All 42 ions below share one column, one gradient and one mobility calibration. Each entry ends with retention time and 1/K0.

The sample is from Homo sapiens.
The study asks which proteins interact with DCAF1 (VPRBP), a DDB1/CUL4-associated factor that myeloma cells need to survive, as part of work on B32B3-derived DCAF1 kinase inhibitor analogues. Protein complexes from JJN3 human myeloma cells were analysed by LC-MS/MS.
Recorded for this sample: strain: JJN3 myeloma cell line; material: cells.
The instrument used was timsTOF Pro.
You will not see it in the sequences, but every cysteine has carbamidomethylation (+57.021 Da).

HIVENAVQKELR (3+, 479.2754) RT 42.3 min; 1/K0 = 0.798
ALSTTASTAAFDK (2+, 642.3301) RT 50.7 min; 1/K0 = 0.935
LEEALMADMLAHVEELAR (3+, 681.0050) RT 111.4 min; 1/K0 = 0.876
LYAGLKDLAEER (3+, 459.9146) RT 63.8 min; 1/K0 = 0.773
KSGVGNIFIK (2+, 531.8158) RT 47.5 min; 1/K0 = 0.880
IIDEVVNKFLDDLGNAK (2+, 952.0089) RT 103.8 min; 1/K0 = 1.194
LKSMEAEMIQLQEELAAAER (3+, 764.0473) RT 102.7 min; 1/K0 = 0.915
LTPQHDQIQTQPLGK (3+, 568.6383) RT 44.3 min; 1/K0 = 0.779
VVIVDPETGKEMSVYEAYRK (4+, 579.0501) RT 73.9 min; 1/K0 = 0.853
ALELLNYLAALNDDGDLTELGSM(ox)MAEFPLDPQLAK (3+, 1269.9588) RT 118.8 min; 1/K0 = 1.190
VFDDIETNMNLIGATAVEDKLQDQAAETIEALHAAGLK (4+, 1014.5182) RT 113.4 min; 1/K0 = 1.195
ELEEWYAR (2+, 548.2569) RT 61.9 min; 1/K0 = 0.856
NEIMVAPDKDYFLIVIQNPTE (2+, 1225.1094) RT 107.6 min; 1/K0 = 1.281
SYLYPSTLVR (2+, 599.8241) RT 72.8 min; 1/K0 = 0.906
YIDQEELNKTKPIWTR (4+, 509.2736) RT 65.7 min; 1/K0 = 0.837
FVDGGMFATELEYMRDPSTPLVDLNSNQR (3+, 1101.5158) RT 107.3 min; 1/K0 = 1.097
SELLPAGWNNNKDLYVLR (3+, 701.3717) RT 91.5 min; 1/K0 = 0.902
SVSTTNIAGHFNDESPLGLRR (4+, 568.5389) RT 70.1 min; 1/K0 = 0.817
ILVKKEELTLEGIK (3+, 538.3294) RT 63.8 min; 1/K0 = 0.861
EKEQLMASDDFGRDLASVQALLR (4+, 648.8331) RT 102.5 min; 1/K0 = 0.893
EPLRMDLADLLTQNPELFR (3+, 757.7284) RT 108.7 min; 1/K0 = 0.904
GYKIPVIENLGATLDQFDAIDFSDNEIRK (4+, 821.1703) RT 109.2 min; 1/K0 = 0.962
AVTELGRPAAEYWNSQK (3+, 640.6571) RT 64.7 min; 1/K0 = 0.909
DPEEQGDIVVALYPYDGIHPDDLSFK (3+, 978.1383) RT 105.4 min; 1/K0 = 1.022
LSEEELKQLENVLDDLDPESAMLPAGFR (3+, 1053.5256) RT 115.7 min; 1/K0 = 1.051
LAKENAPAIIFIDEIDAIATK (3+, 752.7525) RT 111.4 min; 1/K0 = 0.911
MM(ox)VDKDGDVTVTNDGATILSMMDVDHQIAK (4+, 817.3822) RT 96.7 min; 1/K0 = 1.060
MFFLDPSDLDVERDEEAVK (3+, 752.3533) RT 99.5 min; 1/K0 = 1.023
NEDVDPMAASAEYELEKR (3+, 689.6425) RT 74.8 min; 1/K0 = 0.980
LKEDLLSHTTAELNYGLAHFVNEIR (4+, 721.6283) RT 106.4 min; 1/K0 = 0.964
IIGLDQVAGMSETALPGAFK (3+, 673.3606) RT 104.5 min; 1/K0 = 0.957
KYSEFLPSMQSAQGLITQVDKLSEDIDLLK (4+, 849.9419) RT 113.5 min; 1/K0 = 1.046
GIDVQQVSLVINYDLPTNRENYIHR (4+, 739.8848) RT 94.7 min; 1/K0 = 0.936
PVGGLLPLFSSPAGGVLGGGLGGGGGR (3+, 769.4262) RT 109.7 min; 1/K0 = 1.055
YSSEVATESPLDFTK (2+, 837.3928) RT 77.7 min; 1/K0 = 1.037
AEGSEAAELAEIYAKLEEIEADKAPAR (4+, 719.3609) RT 102.7 min; 1/K0 = 0.950
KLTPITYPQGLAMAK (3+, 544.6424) RT 72.8 min; 1/K0 = 0.834
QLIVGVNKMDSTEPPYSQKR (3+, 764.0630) RT 59.8 min; 1/K0 = 0.960
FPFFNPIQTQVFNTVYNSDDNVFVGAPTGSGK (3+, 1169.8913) RT 113.5 min; 1/K0 = 1.106
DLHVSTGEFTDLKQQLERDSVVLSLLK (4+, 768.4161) RT 108.3 min; 1/K0 = 0.954
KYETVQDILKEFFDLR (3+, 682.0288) RT 113.0 min; 1/K0 = 0.941
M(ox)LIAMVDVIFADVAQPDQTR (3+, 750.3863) RT 113.0 min; 1/K0 = 0.998